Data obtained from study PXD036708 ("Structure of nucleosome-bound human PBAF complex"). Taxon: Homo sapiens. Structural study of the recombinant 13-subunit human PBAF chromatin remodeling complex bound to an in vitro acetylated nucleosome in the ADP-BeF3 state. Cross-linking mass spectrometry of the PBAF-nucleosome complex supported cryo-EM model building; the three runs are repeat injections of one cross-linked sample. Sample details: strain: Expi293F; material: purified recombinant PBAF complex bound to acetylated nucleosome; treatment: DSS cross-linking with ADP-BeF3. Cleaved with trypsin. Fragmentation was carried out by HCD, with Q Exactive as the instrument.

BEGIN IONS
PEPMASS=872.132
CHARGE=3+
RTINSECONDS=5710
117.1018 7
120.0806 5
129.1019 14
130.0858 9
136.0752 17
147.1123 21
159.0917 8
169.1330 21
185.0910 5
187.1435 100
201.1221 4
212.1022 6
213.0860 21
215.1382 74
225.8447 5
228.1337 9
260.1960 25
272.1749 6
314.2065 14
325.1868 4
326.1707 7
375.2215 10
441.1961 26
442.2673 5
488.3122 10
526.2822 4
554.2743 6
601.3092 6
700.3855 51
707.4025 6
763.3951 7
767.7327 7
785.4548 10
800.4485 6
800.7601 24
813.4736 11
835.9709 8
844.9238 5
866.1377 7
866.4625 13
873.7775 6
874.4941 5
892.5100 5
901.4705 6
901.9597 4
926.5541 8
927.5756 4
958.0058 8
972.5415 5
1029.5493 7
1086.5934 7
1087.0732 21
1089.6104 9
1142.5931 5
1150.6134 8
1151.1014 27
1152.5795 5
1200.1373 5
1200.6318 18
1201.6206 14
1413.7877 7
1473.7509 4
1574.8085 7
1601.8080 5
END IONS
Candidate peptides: {"TLVQN(+0.98)NC(+57.02)LTRPNIYLIPDIDLK": 0.85, "TLVQNN(+0.98)C(+57.02)LTRPNIYLIPDIDLK": 0.15}
Modified residues: deamidation on N5 and carbamidomethylation on C7
Theoretical neutral mass: 2613.3836 Da
Matched intensity: 84%
Bond coverage: 17 of 21
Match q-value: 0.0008
Source protein: SWI/SNF complex subunit SMARCC1 (SMARCC1, Q92922)
Species: Homo sapiens
Assigned peaks for the leading candidate: 129.1019 is y1-H2O, 130.0858 is y1-NH3, 136.0752 is immonium Y, 147.1123 is y1, 185.0910 is int PD-CO, 187.1435 is a2, 212.1022 is int PN, 213.0860 is int PD, 215.1382 is b2, 228.1337 is int VQ, 260.1960 is y2, 314.2065 is b3, 325.1868 is int PNI, 326.1707 is int IPD, 375.2215 is y3, 441.1961 is int PDID, 442.2673 is b4, 488.3122 is y4, 601.3092 is b10²⁺, 700.3855 is y6, 707.4025 is y12²⁺, 763.3951 is b13²⁺, 767.7327 is y19³⁺, 785.4548 is y13²⁺, 800.7601 is y20³⁺, 813.4736 is y7, 835.9709 is y14²⁺, 844.9238 is b14²⁺, 866.1377 is prec-H2O³⁺, 866.4625 is prec-NH3³⁺, 892.5100 is y15²⁺, 901.4705 is b15²⁺, 926.5541 is y8, 958.0058 is b16²⁺, 972.5415 is y16²⁺, 1029.5493 is y17²⁺, 1087.0732 is y18²⁺, 1089.6104 is y9, 1142.5931 is y19-NH3²⁺, 1151.1014 is y19²⁺, 1200.6318 is y20²⁺, 1201.6206 is b10, 1413.7877 is y12